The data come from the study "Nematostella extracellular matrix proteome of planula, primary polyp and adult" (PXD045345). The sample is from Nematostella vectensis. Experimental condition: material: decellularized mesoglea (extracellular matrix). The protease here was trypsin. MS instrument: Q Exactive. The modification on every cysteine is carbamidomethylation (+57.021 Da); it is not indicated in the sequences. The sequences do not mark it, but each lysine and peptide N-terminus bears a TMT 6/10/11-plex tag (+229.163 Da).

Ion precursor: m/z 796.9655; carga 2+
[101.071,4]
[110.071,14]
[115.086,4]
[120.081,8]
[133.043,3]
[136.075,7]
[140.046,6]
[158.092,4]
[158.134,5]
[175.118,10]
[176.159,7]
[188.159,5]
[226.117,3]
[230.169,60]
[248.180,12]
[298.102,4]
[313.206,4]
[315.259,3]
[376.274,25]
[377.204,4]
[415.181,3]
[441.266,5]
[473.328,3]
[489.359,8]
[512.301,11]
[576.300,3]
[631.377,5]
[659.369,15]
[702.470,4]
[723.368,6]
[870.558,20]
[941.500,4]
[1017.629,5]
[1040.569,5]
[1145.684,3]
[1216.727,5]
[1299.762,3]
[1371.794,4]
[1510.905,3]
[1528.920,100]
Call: M(ox)AGAFPANVLK
Match probability: 0.99
Chemical formula: C67[13C]8H123N15[15N]2O18S
Calculated mass: 1591.9162 Da
Precursor mass error: +0.2 ppm
Neutral mass: 1591.916 Da
Specificity: one end was not made by the enzyme
Assigned peaks: 120.081 is F immonium, 230.169 is cleaved tag, 376.274 is y1, 377.204 is b1, 441.266 is b3-CH4SO, 489.359 is y2, 512.301 is b4-CH4SO, 576.300 is b4, 659.369 is b5-CH4SO, 702.470 is y4, 723.368 is b5, 870.558 is y6, 941.500 is b8-CH4SO, 1017.629 is y7, 1040.569 is b9-CH4SO, 1145.684 is y9, 1216.727 is y10